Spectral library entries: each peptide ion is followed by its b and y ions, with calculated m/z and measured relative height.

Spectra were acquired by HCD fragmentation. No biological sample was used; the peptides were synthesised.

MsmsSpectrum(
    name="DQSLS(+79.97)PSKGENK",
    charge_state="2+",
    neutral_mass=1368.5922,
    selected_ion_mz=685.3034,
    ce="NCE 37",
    ions=[(147.113, 22, "y1"), (244.093, 100, "b2"), (261.156, 43, "y2"), (331.125, 30, "b3"), (380.203, 5, "y7++"), (447.220, 39, "y4"), (575.315, 23, "y5"), (662.347, 12, "y6"), (759.400, 94, "y7"), (926.398, 9, "y8"), (980.408, 5, "b9"), (1126.514, 9, "y10")]
)

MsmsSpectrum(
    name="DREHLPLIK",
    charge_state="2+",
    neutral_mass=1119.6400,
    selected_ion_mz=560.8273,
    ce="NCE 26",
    ions=[(147.113, 44, "y1"), (260.197, 30, "y2"), (326.164, 2, "b5++"), (374.690, 23, "b6++"), (401.178, 3, "b3"), (431.233, 100, "b7++"), (470.334, 57, "y4"), (487.775, 58, "b8++"), (503.314, 82, "y8++"), (538.237, 12, "b4"), (583.418, 7, "y5"), (651.321, 61, "b5"), (720.477, 2, "y6"), (861.458, 42, "b7"), (974.542, 57, "b8")]
)

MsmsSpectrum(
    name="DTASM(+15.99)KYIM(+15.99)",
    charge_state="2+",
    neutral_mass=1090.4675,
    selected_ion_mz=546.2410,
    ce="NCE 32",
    ions=[(166.053, 100, "y1"), (217.082, 42, "b2"), (279.137, 25, "y2"), (288.119, 3, "b3"), (375.151, 4, "b4"), (402.685, 7, "y6++"), (438.204, 2, "y7++"), (442.201, 11, "y3"), (570.296, 26, "y4"), (650.281, 5, "b6"), (717.331, 18, "y5"), (804.363, 38, "y6"), (813.345, 17, "b7"), (875.400, 26, "y7"), (926.429, 6, "b8")]
)

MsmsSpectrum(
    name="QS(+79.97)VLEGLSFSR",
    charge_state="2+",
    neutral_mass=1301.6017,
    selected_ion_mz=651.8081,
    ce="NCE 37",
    ions=[(175.119, 35, "y1"), (262.151, 8, "y2"), (296.064, 5, "b2"), (409.219, 9, "y3"), (496.251, 35, "y4"), (609.336, 13, "y5"), (666.357, 100, "y6"), (795.400, 81, "y7"), (908.484, 51, "y8"), (1007.552, 17, "y9")]
)

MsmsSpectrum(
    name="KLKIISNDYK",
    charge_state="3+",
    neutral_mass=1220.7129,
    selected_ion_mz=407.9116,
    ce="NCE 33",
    ions=[(147.113, 56, "y1"), (242.186, 32, "b2"), (310.176, 100, "y2"), (370.281, 12, "b3"), (425.203, 21, "y3"), (483.365, 12, "b4"), (490.774, 4, "y8++"), (539.246, 19, "y4"), (596.449, 4, "b5"), (626.278, 82, "y5"), (739.362, 26, "y6"), (852.446, 25, "y7")]
)

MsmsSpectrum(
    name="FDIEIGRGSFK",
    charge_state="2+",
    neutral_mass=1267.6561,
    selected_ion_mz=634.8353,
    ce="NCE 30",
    ions=[(147.113, 22, "y1"), (263.103, 46, "b2"), (294.181, 9, "y2"), (376.187, 19, "b3"), (381.213, 2, "y3"), (382.724, 6, "y7++"), (438.235, 7, "y4"), (447.246, 12, "y8++"), (503.788, 100, "y9++"), (505.229, 22, "b4"), (561.301, 31, "y10++"), (594.336, 3, "y5"), (618.313, 4, "b5"), (651.357, 56, "y6"), (764.441, 67, "y7"), (831.436, 4, "b7"), (893.484, 81, "y8"), (975.489, 17, "b9"), (1006.568, 35, "y9"), (1121.595, 21, "y10"), (1122.558, 20, "b10")]
)